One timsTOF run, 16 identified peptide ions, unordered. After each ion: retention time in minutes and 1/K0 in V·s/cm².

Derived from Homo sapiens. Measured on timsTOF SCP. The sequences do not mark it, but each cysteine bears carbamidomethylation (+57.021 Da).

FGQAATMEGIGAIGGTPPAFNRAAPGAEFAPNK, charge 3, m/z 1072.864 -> 1/K0 1.067, RT 44.8 min
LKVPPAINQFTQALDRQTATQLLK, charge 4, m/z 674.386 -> 1/K0 0.892, RT 52.4 min
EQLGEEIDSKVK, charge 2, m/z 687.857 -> 1/K0 0.997, RT 22.4 min
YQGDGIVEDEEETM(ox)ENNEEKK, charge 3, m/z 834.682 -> 1/K0 0.979, RT 29.0 min
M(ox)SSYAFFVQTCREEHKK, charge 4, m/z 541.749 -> 1/K0 0.788, RT 28.1 min
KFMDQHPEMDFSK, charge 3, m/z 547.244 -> 1/K0 0.859, RT 26.0 min
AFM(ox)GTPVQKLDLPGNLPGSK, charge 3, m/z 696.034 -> 1/K0 0.884, RT 39.9 min
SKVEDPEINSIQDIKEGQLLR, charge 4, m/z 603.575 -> 1/K0 0.866, RT 37.4 min
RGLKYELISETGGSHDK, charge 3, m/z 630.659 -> 1/K0 0.903, RT 21.0 min
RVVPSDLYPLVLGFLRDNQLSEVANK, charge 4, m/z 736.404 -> 1/K0 0.958, RT 61.2 min
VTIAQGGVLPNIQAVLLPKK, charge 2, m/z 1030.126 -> 1/K0 1.253, RT 52.6 min
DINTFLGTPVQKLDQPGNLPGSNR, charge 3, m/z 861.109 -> 1/K0 0.951, RT 45.3 min
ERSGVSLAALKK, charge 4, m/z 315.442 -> 1/K0 0.661, RT 19.1 min
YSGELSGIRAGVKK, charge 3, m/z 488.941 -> 1/K0 0.762, RT 18.3 min
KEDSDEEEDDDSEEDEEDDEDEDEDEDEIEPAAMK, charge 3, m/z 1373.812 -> 1/K0 1.115, RT 26.3 min
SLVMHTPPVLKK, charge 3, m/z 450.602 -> 1/K0 0.731, RT 25.7 min